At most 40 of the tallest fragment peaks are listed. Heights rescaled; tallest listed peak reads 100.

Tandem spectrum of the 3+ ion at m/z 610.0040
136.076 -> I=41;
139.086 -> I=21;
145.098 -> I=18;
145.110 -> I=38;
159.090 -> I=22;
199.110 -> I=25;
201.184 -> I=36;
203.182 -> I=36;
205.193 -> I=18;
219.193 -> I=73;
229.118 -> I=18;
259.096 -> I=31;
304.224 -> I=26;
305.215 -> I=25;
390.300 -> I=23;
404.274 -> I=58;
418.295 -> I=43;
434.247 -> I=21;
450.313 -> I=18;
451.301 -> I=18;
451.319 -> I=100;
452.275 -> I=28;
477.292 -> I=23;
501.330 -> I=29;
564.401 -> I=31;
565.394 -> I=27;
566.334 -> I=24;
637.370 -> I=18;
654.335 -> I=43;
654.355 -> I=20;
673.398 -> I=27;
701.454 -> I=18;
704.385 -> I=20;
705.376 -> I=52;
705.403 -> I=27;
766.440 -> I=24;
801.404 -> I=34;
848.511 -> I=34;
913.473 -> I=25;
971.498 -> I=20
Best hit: [iTRAQ8plex]-VWDLFPEADK[iTRAQ8plex] [98%]
Chemical formula: C72[13C]14H130N18[15N]2O23; Mass error: -6.9 ppm; Share of listed intensity explained: 14%; Bond coverage: 4 of 9; Protein: Eukaryotic translation initiation factor 3 subunit C (LOC101090225, A0ABI7ZZD1); Neutral mass: 1826.990 Da; Order taken from the database: W2-D3, L4-E7, D9-K10
Fragment ions: 566.334 (y2), 637.370 (y3), 404.274 (b1), 705.376 (b3), 159.090 (imm. W)

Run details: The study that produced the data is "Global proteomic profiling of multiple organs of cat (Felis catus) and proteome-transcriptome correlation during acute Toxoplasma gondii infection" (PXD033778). The sample was obtained from Felis catus. Experimental condition: time: 7 days post-infection. Digestion: trypsin. The data come from TripleTOF 5600.